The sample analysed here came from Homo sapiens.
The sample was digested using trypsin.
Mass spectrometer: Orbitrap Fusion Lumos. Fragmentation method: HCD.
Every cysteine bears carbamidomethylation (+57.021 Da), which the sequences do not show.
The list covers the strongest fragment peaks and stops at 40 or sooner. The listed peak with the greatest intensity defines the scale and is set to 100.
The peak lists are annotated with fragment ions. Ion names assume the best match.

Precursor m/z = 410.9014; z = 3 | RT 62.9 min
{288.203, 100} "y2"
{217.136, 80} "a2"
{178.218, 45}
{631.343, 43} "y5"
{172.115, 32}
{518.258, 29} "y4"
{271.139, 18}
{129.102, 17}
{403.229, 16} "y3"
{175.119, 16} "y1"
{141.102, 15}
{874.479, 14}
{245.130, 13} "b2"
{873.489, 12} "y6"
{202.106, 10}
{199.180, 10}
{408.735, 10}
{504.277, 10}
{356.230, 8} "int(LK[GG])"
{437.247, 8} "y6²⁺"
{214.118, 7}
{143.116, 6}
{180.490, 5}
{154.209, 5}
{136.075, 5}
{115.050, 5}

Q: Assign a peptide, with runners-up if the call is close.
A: MILK[GG]IDDIR (confidence 99%)